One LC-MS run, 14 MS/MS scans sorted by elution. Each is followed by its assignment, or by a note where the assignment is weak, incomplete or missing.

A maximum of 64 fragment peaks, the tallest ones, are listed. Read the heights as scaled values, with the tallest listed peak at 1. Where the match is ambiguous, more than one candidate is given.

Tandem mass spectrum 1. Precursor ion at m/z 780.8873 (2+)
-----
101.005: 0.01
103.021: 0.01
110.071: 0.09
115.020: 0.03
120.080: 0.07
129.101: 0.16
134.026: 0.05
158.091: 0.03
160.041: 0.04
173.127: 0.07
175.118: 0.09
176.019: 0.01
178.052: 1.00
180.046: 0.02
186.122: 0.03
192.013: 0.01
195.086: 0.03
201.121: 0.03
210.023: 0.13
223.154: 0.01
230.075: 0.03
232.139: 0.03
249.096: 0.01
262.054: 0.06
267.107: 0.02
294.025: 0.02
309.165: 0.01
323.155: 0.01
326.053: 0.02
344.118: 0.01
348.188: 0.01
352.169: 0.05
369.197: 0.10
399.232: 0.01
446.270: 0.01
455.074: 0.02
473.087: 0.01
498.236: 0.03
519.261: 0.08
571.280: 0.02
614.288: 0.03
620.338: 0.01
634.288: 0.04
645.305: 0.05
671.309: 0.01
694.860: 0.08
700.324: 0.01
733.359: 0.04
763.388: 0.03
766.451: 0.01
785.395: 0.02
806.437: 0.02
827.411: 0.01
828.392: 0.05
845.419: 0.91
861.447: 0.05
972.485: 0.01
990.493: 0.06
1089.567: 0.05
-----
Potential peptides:
1. (cam)-DGGGKVEKVDTWGR | 60%
2. D(cam)GGGKVEKVDTWGR | 5%
The site of the modification is ambiguous.
Fragment matches (best match): [(158.091, "y1-NH3"), (175.118, "y1"), (230.075, "b2"), (232.139, "y2"), (344.118, "b4"), (519.261, "y4"), (571.280, "b6"), (634.288, "y5"), (694.860, "y13++"), (700.324, "b7"), (733.359, "y6"), (861.447, "y7"), (972.485, "y8-H2O"), (990.493, "y8"), (1089.567, "y9")]

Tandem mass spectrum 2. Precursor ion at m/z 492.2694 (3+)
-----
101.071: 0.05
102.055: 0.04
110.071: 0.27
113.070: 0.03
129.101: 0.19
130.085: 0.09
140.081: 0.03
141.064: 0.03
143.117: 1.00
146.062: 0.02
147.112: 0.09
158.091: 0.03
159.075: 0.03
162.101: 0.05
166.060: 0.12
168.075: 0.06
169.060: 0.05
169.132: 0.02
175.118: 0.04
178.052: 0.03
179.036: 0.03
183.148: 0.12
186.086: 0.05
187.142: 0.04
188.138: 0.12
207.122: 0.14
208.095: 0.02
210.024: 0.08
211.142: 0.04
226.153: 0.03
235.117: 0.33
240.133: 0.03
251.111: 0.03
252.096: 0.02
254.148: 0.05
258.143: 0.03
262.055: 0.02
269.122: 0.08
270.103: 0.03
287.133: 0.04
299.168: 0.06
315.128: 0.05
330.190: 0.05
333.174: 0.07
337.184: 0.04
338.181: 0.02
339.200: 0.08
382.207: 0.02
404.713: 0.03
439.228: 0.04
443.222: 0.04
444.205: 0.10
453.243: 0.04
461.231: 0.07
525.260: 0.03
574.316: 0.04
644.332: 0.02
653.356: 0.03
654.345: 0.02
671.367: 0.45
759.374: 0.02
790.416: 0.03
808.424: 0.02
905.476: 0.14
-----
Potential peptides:
1. (cam)-IQGTIPHPIQGEK | 75%
Fragment matches: [(101.071, "imm. Q"), (102.055, "imm. E"), (110.071, "imm. H"), (129.101, "y1-H2O"), (130.085, "y1-NH3"), (141.064, "int GT-H2O"), (143.117, "a1"), (147.112, "y1"), (158.091, "int QG-CO"), (159.075, "int GT"), (183.148, "int IP-CO"), (186.086, "int QG"), (207.122, "int PH-CO"), (211.142, "int IP"), (235.117, "int PH"), (258.143, "y2-H2O"), (269.122, "int QGT-H2O"), (287.133, "int QGT"), (299.168, "b2"), (315.128, "int QGE"), (333.174, "y3"), (338.181, "b3-H2O"), (339.200, "int PIQ"), (404.713, "y7++"), (439.228, "b4-H2O"), (443.222, "y4-H2O"), (444.205, "y4-NH3"), (453.243, "y8++"), (461.231, "y4"), (525.260, "int PIQGE"), (574.316, "y5"), (644.332, "y12-NH3++"), (653.356, "y6-H2O"), (654.345, "y6-NH3"), (671.367, "y6"), (790.416, "y7-H2O"), (808.424, "y7"), (905.476, "y8")]

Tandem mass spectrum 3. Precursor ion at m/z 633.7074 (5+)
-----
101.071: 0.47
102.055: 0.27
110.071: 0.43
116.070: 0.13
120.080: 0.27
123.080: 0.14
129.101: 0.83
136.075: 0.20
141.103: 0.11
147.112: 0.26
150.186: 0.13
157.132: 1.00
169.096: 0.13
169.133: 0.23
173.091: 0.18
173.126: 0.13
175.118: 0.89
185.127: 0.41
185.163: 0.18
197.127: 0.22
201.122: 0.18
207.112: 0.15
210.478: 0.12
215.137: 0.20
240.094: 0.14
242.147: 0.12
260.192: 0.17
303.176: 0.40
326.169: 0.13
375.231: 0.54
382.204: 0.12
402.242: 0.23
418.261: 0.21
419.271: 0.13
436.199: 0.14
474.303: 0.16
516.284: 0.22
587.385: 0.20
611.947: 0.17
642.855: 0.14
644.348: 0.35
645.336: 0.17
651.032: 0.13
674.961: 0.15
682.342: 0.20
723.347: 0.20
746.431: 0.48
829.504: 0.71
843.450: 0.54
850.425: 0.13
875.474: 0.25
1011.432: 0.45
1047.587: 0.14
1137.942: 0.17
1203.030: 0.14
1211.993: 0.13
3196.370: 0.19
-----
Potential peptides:
1. AIGDQGMLHSYERREDFAEIAQQNVQR as its M+3 isotope | 90%
Fragment matches: [(101.071, "imm. Q"), (102.055, "imm. E"), (110.071, "imm. H"), (120.080, "imm. F"), (136.075, "imm. Y"), (157.132, "a2"), (175.118, "y1"), (185.127, "b2"), (242.147, "b3"), (303.176, "y2"), (402.242, "y3"), (516.284, "y4"), (644.348, "y5"), (843.450, "y7")]

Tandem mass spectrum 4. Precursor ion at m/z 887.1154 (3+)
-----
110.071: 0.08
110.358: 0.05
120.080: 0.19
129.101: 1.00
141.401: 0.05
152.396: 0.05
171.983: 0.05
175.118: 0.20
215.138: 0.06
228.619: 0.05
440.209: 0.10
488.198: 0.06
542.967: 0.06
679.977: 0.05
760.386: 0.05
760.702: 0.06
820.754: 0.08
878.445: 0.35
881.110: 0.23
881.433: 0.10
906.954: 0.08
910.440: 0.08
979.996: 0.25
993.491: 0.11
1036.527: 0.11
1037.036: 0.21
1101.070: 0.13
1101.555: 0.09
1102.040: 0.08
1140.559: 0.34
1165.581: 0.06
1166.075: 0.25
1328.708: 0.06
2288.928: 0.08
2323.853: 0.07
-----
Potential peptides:
1. EAKEELFNLRFQAATGQLENHGR as its M+1 isotope | 90%
Fragment matches: [(110.071, "imm. H"), (120.080, "imm. F"), (175.118, "y1"), (440.209, "b4-H2O"), (881.110, "parent-NH3+++"), (910.440, "y8"), (979.996, "y17++"), (993.491, "y9-H2O"), (1036.527, "y18++"), (1037.036, "y18++ isotope"), (1101.070, "y19++"), (1165.581, "y20++"), (1166.075, "y20++ isotope")]

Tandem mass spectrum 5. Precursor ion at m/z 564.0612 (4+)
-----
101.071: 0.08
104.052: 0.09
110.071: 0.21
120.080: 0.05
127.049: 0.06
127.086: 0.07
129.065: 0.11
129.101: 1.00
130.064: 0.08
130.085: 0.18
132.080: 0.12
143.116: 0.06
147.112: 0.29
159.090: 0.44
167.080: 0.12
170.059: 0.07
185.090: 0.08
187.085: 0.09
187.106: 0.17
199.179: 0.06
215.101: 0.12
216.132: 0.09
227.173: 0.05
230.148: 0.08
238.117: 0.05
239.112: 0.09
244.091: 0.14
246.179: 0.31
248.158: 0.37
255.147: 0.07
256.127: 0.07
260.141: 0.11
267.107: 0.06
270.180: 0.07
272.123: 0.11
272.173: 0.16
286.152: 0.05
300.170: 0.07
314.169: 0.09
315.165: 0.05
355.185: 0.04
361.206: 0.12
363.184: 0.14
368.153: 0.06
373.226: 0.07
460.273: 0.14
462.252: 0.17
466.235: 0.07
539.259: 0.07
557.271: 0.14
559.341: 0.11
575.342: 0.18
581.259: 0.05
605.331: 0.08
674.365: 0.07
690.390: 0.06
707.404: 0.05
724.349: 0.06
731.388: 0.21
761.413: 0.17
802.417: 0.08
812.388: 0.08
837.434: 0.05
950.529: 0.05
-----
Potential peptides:
1. MKIILTHEVSGLGAAGDVVDVK as its M+1 isotope | 99%
Fragment matches: [(104.052, "imm. M"), (110.071, "imm. H"), (129.101, "y1-H2O"), (130.085, "y1-NH3"), (147.112, "y1"), (244.091, "int AGD"), (246.179, "y2"), (260.141, "b2"), (272.123, "int GDV"), (314.169, "int DVV"), (315.165, "int SGLG"), (361.206, "y3"), (368.153, "int THE"), (373.226, "b3"), (460.273, "y4"), (559.341, "y5"), (605.331, "b11++"), (674.365, "y6"), (690.390, "b13++"), (731.388, "y7"), (761.413, "b15++"), (802.417, "y8")]

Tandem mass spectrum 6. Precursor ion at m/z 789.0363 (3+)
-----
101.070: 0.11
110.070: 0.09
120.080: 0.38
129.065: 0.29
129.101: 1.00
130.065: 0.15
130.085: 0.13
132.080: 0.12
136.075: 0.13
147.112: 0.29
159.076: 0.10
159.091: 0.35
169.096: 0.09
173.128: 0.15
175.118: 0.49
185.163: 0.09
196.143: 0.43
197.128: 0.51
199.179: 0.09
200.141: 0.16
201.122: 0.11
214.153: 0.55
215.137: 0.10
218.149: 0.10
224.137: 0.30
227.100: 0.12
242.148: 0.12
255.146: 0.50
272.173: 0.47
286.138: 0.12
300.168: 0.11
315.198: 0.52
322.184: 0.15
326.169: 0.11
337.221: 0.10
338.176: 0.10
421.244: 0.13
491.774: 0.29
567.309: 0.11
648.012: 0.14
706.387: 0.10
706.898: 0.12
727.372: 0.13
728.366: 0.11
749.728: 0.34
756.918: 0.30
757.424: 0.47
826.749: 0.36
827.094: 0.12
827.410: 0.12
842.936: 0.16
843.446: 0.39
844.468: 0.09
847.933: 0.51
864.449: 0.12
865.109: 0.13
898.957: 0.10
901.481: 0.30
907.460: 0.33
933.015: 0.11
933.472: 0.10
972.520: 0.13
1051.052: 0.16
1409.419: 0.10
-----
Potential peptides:
1. WLTDQQC(cam)AN(deam)GAFAPFRADPAK | 75%
2. WLTDQQ(deam)C(cam)ANGAFAPFRADPAK | 5%
3. WLTDQ(deam)QC(cam)ANGAFAPFRADPAK | 5%
Fragment matches (best match): [(101.070, "imm. Q"), (120.080, "imm. F"), (129.101, "y1-H2O"), (130.085, "y1-NH3"), (147.112, "y1"), (159.091, "imm. W"), (201.122, "y2-NH3"), (218.149, "y2"), (272.173, "a2"), (300.168, "b2"), (315.198, "y3"), (901.481, "y8"), (972.520, "y9")]

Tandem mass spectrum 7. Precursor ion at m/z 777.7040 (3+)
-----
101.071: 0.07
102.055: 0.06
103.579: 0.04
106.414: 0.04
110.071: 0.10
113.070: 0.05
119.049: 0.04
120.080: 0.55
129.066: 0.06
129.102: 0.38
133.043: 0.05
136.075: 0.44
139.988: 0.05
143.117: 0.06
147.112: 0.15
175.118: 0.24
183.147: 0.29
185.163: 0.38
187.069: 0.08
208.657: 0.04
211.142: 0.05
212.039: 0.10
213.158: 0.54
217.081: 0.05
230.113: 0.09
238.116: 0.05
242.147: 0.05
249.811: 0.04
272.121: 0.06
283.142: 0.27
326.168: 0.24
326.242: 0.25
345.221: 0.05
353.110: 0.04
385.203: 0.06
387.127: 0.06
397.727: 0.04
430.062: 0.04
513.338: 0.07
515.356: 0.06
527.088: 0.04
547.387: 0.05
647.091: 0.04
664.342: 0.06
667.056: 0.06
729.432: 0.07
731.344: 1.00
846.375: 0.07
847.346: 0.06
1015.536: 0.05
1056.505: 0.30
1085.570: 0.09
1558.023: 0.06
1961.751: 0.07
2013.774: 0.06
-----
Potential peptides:
1. IVLISDGEDTC(cam)APLDPC(cam)EVAR as its M+1 isotope | 90%
Fragment matches: [(102.055, "imm. E"), (133.043, "imm. C(cam)"), (175.118, "y1"), (185.163, "a2"), (213.158, "b2"), (326.168, "int PLD"), (326.242, "b3"), (345.221, "y3"), (387.127, "int PC(cam)E"), (731.344, "y6"), (846.375, "y7"), (1056.505, "y9")]

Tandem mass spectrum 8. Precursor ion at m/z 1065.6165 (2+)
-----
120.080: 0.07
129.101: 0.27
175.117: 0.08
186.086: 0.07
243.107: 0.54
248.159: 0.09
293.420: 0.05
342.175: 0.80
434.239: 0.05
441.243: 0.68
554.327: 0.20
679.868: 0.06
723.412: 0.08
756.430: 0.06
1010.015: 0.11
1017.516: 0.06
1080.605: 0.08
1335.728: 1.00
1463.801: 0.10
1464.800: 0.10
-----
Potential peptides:
1. (carb)-AAGVVLLKPASPGTGVIAGGPVR | 40%
Fragment matches: [(175.117, "y1"), (186.086, "b2"), (243.107, "b3"), (342.175, "b4"), (441.243, "b5"), (554.327, "b6"), (723.412, "y16-H2O++"), (1080.605, "y12"), (1335.728, "y15")]

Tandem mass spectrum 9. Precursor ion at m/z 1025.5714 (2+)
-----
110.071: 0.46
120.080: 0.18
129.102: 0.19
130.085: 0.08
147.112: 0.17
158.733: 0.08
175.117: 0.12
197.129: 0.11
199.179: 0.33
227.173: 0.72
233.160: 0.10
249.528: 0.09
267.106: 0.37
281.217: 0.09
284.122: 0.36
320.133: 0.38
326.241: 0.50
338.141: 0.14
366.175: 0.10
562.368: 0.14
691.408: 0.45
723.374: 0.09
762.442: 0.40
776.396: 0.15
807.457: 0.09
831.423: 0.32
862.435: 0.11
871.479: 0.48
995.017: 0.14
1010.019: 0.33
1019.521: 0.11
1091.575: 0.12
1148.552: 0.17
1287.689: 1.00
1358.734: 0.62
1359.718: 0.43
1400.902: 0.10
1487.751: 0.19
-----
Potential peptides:
1. LIVVHEAPVFLGSGAEIAAR as its M+1 isotope | 90%
Fragment matches: [(110.071, "imm. H"), (120.080, "imm. F"), (175.117, "y1"), (197.129, "int PV"), (199.179, "a2"), (227.173, "b2"), (267.106, "int HE"), (320.133, "int HEA-H2O"), (326.241, "b3"), (338.141, "int HEA"), (366.175, "int VHE"), (562.368, "b5"), (691.408, "b6"), (762.442, "b7"), (831.423, "y9"), (1091.575, "y11"), (1287.689, "y13"), (1358.734, "y14")]

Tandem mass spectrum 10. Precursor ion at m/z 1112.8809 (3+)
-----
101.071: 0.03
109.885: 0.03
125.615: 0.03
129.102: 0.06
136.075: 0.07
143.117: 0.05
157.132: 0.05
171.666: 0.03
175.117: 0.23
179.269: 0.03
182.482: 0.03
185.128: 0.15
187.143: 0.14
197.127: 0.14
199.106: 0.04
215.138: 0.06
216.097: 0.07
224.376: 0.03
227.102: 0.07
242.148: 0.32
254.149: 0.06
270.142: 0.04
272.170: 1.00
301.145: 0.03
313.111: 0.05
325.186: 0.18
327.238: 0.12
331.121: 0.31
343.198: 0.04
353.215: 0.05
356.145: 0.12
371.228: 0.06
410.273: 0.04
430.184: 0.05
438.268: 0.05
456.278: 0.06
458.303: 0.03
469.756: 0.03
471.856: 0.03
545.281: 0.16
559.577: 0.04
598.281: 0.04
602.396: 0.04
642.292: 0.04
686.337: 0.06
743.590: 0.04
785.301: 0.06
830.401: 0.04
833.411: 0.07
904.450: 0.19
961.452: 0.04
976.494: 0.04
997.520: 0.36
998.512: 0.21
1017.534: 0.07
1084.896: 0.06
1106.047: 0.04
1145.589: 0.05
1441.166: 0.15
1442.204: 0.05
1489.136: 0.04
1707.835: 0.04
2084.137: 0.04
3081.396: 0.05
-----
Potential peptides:
1. LAGLTPEEAGWDGTVMPAEGDKLPAGQVPSWR as its M+1 isotope | 55%
Fragment matches: [(101.071, "imm. Q"), (157.132, "a2"), (175.117, "y1"), (185.128, "b2"), (242.148, "b3"), (325.186, "int QVP"), (343.198, "int AGLT"), (356.145, "int PEE"), (410.273, "int KLPA"), (438.268, "b5-H2O"), (456.278, "b5"), (545.281, "y4"), (598.281, "int PAEGDK"), (997.520, "y9"), (1106.047, "y21++"), (1707.835, "b17-H2O")]

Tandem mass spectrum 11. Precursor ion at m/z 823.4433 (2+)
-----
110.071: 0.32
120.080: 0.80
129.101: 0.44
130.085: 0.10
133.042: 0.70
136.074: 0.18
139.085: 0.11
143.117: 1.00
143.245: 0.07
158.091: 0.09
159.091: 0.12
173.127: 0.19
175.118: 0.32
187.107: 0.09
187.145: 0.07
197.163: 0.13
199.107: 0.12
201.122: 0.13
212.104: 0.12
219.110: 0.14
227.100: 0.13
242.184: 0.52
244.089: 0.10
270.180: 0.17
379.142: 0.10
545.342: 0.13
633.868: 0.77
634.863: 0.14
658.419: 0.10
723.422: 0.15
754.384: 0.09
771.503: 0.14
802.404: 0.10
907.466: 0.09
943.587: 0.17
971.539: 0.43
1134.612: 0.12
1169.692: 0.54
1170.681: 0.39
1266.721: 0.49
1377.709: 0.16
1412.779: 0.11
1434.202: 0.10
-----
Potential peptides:
1. FAC(cam)PPEATLLTLVGR as its M+1 isotope | 99%
Fragment matches: [(120.080, "imm. F"), (133.042, "imm. C(cam)"), (158.091, "y1-NH3"), (175.118, "y1"), (219.110, "b2"), (270.180, "int LVG"), (379.142, "b3"), (545.342, "y5"), (633.868, "y12++"), (658.419, "y6"), (771.503, "y7"), (943.587, "y9"), (1169.692, "y11"), (1266.721, "y12")]

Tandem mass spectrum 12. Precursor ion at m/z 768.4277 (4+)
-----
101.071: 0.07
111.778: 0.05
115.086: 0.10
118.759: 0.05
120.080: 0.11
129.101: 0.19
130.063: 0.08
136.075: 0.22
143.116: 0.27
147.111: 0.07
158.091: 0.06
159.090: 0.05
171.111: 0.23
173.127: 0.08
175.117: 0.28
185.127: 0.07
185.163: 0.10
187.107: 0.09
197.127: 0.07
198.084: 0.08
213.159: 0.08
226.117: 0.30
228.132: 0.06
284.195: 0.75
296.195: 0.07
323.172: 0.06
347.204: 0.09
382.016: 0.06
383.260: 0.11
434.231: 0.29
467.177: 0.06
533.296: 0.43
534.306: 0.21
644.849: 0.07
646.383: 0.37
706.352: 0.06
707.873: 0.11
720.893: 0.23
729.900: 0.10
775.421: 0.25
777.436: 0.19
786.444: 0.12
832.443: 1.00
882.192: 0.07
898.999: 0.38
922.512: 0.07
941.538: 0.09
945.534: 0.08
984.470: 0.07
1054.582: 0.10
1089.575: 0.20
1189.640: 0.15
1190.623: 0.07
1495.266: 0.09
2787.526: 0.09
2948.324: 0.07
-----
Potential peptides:
1. GLIVPNIKDAHAQTLPQLAGSLGELVSTAR as its M+1 isotope | 99%
Fragment matches: [(101.071, "imm. Q"), (143.116, "a2"), (158.091, "y1-NH3"), (171.111, "b2"), (175.117, "y1"), (185.127, "int LA"), (185.163, "int IV-CO"), (187.107, "int VS"), (197.127, "int VP"), (213.159, "int IV"), (226.117, "int PQ"), (228.132, "int NI"), (284.195, "b3"), (347.204, "y3"), (383.260, "b4"), (434.231, "y4"), (533.296, "y5"), (646.383, "y6"), (720.893, "b14-H2O++"), (729.900, "b14++"), (775.421, "y7"), (777.436, "b15-H2O++"), (786.444, "b15++"), (832.443, "y8"), (898.999, "b17++"), (945.534, "y9"), (1054.582, "b21-NH3++"), (1089.575, "y11")]

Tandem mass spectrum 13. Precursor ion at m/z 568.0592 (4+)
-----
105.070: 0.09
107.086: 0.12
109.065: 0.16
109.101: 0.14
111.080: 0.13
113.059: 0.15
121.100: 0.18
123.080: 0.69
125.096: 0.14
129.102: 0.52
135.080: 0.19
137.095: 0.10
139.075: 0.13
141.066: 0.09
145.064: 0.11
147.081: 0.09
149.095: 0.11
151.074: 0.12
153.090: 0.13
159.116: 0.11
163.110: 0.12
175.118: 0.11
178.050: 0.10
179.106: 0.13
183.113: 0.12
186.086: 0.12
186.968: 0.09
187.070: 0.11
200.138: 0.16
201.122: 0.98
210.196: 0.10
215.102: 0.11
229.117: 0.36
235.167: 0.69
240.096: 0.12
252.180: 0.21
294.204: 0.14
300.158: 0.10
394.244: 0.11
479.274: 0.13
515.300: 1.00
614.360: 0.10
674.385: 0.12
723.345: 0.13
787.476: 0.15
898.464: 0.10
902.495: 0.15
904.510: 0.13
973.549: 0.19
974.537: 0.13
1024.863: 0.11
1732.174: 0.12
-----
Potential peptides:
1. DLVDALEQLANIADLTAAQKR as its M+1 isotope | 90%
Fragment matches: [(175.118, "y1"), (201.122, "a2"), (229.117, "b2"), (394.244, "y7++"), (674.385, "y6"), (787.476, "y7"), (902.495, "y8"), (904.510, "y17-H2O++"), (973.549, "y9")]

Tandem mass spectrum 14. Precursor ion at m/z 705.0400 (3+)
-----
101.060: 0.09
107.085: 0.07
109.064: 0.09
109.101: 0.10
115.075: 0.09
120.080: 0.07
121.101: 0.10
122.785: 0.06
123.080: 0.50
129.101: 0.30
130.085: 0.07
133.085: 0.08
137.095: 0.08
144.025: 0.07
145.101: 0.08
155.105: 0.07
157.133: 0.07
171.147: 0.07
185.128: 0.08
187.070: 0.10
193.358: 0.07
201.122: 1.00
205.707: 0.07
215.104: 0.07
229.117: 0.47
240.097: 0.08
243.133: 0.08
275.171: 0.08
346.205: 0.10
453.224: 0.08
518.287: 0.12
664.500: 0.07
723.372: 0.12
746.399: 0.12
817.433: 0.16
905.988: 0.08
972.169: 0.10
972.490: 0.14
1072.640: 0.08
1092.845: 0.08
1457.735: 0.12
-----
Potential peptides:
1. DLVDALEQLANIADLTAAQK as its M+1 isotope | 85%
Fragment matches: [(129.101, "y1-H2O"), (130.085, "y1-NH3"), (201.122, "a2"), (229.117, "b2"), (275.171, "y2"), (346.205, "y3"), (518.287, "y5"), (746.399, "y7"), (817.433, "y8")]

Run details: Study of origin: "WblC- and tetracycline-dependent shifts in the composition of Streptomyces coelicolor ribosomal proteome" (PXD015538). The sample analysed here came from Streptomyces coelicolor A3(2). Sample conditions: strain: A3(2); material: 70S ribosome fraction; genotype: wblC deletion mutant; treatment: tetracycline; dose: 0.25 µg/ml; time: 2 h. The peptides come from proteins digested with trypsin. For these measurements the instrument was Q Exactive and fragmentation was done by HCD.